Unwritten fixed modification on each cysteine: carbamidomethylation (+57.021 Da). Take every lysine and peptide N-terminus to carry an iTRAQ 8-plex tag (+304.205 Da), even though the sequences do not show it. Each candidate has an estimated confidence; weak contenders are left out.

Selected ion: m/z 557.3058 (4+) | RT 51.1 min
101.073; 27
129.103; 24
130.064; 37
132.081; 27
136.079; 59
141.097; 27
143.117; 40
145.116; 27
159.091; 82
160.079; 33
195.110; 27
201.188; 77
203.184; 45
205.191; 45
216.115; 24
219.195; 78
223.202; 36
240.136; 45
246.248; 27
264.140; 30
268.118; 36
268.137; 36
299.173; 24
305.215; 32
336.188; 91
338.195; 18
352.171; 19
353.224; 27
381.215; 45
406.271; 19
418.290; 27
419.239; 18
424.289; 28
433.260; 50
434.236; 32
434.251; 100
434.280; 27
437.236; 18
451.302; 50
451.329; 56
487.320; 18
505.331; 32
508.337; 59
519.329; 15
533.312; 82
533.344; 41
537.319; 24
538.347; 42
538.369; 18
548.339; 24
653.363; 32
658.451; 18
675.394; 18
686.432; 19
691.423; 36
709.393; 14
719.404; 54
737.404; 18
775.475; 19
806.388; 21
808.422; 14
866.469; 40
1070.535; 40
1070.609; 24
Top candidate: EVWFFGLQYVDSK
Certainty: 90%
Modified residues: only the fixed ones; Formula: C93[13C]14H156N22[15N]2O27; Precursor error: -1.8 ppm; Bonds covered: 4 of 12; Protein's organism: Felis catus; Neutral mass: 2225.194 Da
Matched peaks:
101.073; 27 ?
129.103; 24 ?
130.064; 37 ?
132.081; 27 ?
136.079; 59 ?
141.097; 27 ?
143.117; 40 ?
145.116; 27 ?
159.091; 82 immonium W
160.079; 33 ?
195.110; 27 ?
201.188; 77 ?
203.184; 45 ?
205.191; 45 ?
216.115; 24 ?
219.195; 78 ?
223.202; 36 ?
240.136; 45 ?
246.248; 27 ?
264.140; 30 ?
268.118; 36 ?
268.137; 36 ?
299.173; 24 ?
305.215; 32 intact tag
336.188; 91 ?
338.195; 18 ?
352.171; 19 ?
353.224; 27 ?
381.215; 45 ?
406.271; 19 ?
418.290; 27 ?
419.239; 18 ?
424.289; 28 ?
433.260; 50 ?
434.236; 32 ?
434.251; 100 b1
434.280; 27 ?
437.236; 18 ?
451.302; 50 ?
451.329; 56 ?
487.320; 18 ?
505.331; 32 a2
508.337; 59 ?
519.329; 15 ?
533.312; 82 ?
533.344; 41 ?
537.319; 24 ?
538.347; 42 y2
538.369; 18 ?
548.339; 24 ?
653.363; 32 ?
658.451; 18 ?
675.394; 18 ?
686.432; 19 ?
691.423; 36 ?
709.393; 14 ?
719.404; 54 b3
737.404; 18 ?
775.475; 19 ?
806.388; 21 ?
808.422; 14 ?
866.469; 40 b4
1070.535; 40 ?
1070.609; 24 ?

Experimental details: In terms of species, the sample is from Felis catus. Sample details: time: 7 days post-infection. enzyme=trypsin. Instrument = TripleTOF 5600.